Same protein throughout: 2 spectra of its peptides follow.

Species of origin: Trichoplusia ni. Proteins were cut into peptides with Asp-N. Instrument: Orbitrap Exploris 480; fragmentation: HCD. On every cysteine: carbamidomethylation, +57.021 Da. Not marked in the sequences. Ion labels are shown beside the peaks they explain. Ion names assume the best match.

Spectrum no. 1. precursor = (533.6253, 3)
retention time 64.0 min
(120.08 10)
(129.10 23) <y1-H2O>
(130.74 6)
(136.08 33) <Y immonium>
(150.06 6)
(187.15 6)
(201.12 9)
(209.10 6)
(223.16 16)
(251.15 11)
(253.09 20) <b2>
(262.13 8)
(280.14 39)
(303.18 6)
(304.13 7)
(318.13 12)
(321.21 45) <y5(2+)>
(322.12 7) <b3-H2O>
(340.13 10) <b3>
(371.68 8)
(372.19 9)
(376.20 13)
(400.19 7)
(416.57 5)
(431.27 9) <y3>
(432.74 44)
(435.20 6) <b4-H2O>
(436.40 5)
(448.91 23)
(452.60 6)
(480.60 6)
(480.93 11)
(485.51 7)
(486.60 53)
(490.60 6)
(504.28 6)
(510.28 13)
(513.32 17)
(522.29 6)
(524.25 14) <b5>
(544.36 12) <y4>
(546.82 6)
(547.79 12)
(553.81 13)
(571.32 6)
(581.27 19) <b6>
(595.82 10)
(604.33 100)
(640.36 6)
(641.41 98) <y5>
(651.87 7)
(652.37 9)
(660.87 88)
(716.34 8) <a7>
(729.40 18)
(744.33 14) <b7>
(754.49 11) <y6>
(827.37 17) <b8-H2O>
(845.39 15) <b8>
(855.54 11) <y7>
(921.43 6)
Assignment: DHSLAGYTLPLQRK, secure

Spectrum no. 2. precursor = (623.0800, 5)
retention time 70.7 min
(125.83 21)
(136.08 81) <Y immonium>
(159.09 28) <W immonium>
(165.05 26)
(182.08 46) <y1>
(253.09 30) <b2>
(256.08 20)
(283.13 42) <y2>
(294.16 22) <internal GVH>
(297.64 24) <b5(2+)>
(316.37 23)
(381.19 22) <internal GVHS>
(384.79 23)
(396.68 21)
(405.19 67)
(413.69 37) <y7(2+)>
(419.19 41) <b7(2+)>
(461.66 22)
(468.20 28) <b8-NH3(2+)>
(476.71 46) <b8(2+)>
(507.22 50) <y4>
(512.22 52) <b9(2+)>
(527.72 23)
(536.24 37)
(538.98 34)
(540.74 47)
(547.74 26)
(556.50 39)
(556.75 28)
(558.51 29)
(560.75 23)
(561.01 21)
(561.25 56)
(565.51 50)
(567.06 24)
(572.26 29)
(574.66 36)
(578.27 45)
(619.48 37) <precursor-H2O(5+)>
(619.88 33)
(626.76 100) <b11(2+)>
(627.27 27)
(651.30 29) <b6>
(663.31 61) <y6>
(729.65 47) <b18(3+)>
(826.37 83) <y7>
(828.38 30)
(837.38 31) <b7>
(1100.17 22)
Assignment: DHRANGWDANDMFRKNEEVYGVHSTY, secure

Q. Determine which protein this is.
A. Ataxin-2-like protein (LOC113495904, A0A7E5VQT9).

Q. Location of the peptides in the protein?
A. DHRANGWDANDMFRKNEEVYGVHSTY (171-196), DHSLAGYTLPLQRK (197-210).

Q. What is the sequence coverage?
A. The peptides cover 40 of the 905 residues, i.e. 4%.